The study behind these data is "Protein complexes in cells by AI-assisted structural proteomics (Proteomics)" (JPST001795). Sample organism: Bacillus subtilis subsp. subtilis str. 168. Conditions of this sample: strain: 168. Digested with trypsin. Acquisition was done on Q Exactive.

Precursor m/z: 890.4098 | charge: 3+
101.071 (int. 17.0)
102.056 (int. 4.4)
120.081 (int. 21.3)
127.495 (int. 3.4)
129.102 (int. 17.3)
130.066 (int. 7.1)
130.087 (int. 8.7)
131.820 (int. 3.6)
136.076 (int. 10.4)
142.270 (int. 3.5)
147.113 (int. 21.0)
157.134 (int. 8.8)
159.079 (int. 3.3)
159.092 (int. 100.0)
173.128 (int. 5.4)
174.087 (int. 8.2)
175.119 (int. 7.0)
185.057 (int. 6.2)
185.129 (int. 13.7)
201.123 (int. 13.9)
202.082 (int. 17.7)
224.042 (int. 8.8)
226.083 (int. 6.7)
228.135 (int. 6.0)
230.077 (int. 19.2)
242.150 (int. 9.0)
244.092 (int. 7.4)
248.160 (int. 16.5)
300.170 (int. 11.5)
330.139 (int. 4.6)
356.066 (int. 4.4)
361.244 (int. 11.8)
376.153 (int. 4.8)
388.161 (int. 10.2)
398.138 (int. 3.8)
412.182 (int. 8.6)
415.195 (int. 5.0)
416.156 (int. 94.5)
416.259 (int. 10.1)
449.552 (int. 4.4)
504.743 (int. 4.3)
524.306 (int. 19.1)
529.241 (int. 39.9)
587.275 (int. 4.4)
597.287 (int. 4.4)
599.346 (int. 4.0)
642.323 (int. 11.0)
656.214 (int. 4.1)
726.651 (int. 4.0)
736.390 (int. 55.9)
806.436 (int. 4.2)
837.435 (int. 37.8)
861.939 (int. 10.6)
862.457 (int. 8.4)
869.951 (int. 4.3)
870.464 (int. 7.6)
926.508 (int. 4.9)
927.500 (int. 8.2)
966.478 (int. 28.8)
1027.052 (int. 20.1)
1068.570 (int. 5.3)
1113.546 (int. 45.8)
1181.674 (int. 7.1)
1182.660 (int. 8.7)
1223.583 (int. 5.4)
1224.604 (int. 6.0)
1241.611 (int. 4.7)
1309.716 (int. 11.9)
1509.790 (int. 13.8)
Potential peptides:
1. NDWLIGEGWNENQFETPDYLTK - 0.99
Calculated mass: 2668.2082 Da
Mass error: -0.2 ppm
Backbone bonds with an ion: 13 of 21
From protein: Putative amidohydrolase YtcJ (ytcJ, O34355)
Assigned peaks:
  147.113 y1
  248.160 y2
  361.244 y3
  524.306 y4
  736.390 y6
  837.435 y7
  966.478 y8
  1113.546 y9
  1241.611 y10
  230.077 b2
  416.156 b3
  529.241 b4
  642.323 b5
  129.102 y1-18
  130.087 y1-17
  1223.583 y10-18
  202.082 a2
  388.161 a3
  226.083 int(NE-18)
  244.092 int(NE)
  300.170 int(WL)
  376.153 int(PDY)
  415.195 int(DWL)
  101.071 imm Q
  102.056 imm E
  120.081 imm F
  136.076 imm Y
  159.092 imm W